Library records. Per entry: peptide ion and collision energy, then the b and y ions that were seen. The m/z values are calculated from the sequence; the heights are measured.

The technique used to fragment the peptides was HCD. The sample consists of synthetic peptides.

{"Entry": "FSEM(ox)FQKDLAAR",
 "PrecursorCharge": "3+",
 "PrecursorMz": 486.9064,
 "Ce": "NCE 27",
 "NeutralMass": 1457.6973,
 "peak_list": [[175.12, 2, "y1+"], [235.11, 7, "b2+"], [246.16, 2, "y2+"], [317.19, 7, "y3+"], [337.20, 4, "y6++"], [430.28, 8, "y4+"], [474.77, 5, "y8++"], [511.19, 2, "b4+"], [515.22, 2, "b8++"], [545.30, 11, "y5+"], [548.28, 14, "y9++"], [612.81, 36, "y10++"], [656.32, 100, "y11++"], [673.40, 7, "y6+"], [801.46, 3, "y7+"], [948.53, 4, "y8+"]]}

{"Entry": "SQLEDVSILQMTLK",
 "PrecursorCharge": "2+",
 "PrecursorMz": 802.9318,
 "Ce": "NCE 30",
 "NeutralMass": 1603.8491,
 "peak_list": [[147.11, 7, "y1+"], [216.10, 100, "b2+"], [260.20, 5, "y2+"], [329.18, 25, "b3+"], [361.24, 9, "y3+"], [458.22, 6, "b4+"], [492.29, 14, "y4+"], [573.25, 7, "b5+"], [620.34, 17, "y5+"], [672.32, 6, "b6+"], [733.43, 28, "y6+"], [846.51, 16, "y7+"], [933.54, 62, "y8+"], [1032.61, 21, "y9+"], [1147.64, 34, "y10+"], [1276.68, 35, "y11+"], [1389.77, 33, "y12+"]]}

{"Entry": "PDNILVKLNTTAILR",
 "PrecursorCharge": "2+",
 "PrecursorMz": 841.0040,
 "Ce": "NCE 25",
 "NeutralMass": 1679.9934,
 "peak_list": [[175.12, 17, "y1+"], [327.13, 33, "b3+"], [440.21, 67, "b4+"], [553.30, 50, "b5+"], [652.37, 50, "b6+"], [734.96, 83, "y13++"], [788.46, 50, "y7+"], [893.55, 17, "b8+"], [901.55, 67, "y8+"], [1029.64, 100, "y9+"], [1128.71, 83, "y10+"], [1241.79, 50, "y11+"]]}

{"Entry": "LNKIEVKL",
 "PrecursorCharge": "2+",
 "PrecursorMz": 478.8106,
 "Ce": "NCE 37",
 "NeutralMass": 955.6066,
 "peak_list": [[132.10, 28, "y1+"], [228.13, 28, "b2+"], [260.20, 100, "y2+"], [356.23, 43, "b3+"], [359.27, 34, "y3+"], [365.25, 9, "y6++"], [413.26, 1, "b7++"], [422.27, 13, "y7++"], [469.31, 28, "b4+"], [488.31, 35, "y4+"], [598.36, 27, "b5+"], [601.39, 28, "y5+"], [697.42, 10, "b6+"], [729.49, 20, "y6+"], [825.52, 2, "b7+"], [843.53, 17, "y7+"]]}

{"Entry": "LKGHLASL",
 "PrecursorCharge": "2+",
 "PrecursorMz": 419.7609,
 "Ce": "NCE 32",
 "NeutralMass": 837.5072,
 "peak_list": [[110.07, 11, "immonium H"], [132.10, 71, "y1+"], [218.64, 5, "b4++"], [219.13, 100, "y2+"], [242.19, 5, "b2+"], [275.18, 16, "b5++"], [299.21, 11, "b3+"], [310.70, 22, "b6++"], [354.21, 17, "b7++"], [363.22, 17, "y7++"], [403.26, 4, "y4+"], [436.27, 79, "b4+"], [540.31, 7, "y5+"], [549.35, 19, "b5+"], [597.34, 24, "y6+"], [620.39, 24, "b6+"], [707.42, 27, "b7+"], [725.43, 47, "y7+"]]}

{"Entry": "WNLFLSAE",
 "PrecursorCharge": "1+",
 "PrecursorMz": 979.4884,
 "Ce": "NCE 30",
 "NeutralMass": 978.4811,
 "peak_list": [[148.06, 10, "y1+"], [219.10, 7, "y2+"], [301.13, 100, "b2+"], [306.13, 10, "y3+"], [414.21, 84, "b3+"], [419.21, 5, "y4+"], [561.28, 17, "b4+"], [566.28, 3, "y5+"], [674.37, 10, "b5+"]]}

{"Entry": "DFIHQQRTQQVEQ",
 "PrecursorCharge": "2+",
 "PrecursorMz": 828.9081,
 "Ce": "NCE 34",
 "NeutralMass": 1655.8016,
 "peak_list": [[147.08, 42, "y1+"], [263.10, 58, "b2+"], [276.12, 11, "y2+"], [375.19, 4, "y3+"], [376.19, 6, "b3+"], [463.24, 3, "b7++"], [503.25, 4, "y4+"], [513.25, 33, "b4+"], [513.76, 6, "b8++"], [577.79, 36, "b9++"], [641.30, 44, "b5+"], [641.82, 100, "b10++"], [691.35, 22, "b11++"], [697.86, 3, "y11++"], [755.87, 19, "b12++"], [769.36, 5, "b6+"], [771.39, 2, "y12++"], [888.45, 13, "y7+"], [925.46, 6, "b7+"], [1016.51, 25, "y8+"], [1026.51, 5, "b8+"], [1144.57, 38, "y9+"], [1154.57, 12, "b9+"], [1281.63, 22, "y10+"], [1282.63, 11, "b10+"]]}

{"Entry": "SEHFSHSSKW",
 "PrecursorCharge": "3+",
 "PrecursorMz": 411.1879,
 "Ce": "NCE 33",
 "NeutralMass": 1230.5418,
 "peak_list": [[205.10, 100, "y1+"], [217.08, 64, "b2+"], [333.19, 40, "y2+"], [354.14, 92, "b3+"], [363.15, 32, "b6++"], [366.18, 34, "y6++"], [439.71, 54, "y7++"], [501.21, 23, "b4+"], [507.26, 56, "y4+"], [508.24, 81, "y8++"], [588.24, 37, "b5+"], [644.32, 33, "y5+"], [731.35, 30, "y6+"], [878.42, 35, "y7+"]]}

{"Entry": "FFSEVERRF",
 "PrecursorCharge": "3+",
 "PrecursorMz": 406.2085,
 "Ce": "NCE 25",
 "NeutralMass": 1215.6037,
 "peak_list": [[239.65, 2, "y3++"], [295.14, 3, "b2+"], [353.70, 3, "y5++"], [418.22, 2, "y6++"], [461.74, 100, "y7++"], [526.27, 5, "b8++"], [535.27, 79, "y8++"]]}

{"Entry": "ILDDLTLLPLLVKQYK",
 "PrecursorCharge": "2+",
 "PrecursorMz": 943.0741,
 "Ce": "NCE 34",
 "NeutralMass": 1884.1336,
 "peak_list": [[147.11, 3, "y1+"], [227.18, 19, "b2+"], [310.18, 6, "y2+"], [342.20, 12, "b3+"], [438.23, 10, "y3+"], [457.23, 32, "b4+"], [494.81, 2, "y8++"], [566.33, 33, "y4+"], [570.31, 6, "b5+"], [658.42, 2, "y11++"], [665.40, 14, "y5+"], [671.36, 20, "b6+"], [714.96, 1, "y12++"], [778.48, 11, "y6+"], [784.45, 9, "b7+"], [891.57, 3, "y7+"], [897.53, 2, "b8+"], [988.62, 100, "y8+"], [1101.70, 34, "y9+"], [1214.79, 19, "y10+"], [1315.83, 25, "y11+"], [1428.92, 5, "y12+"], [1543.95, 3, "y13+"], [1658.97, 7, "y14+"]]}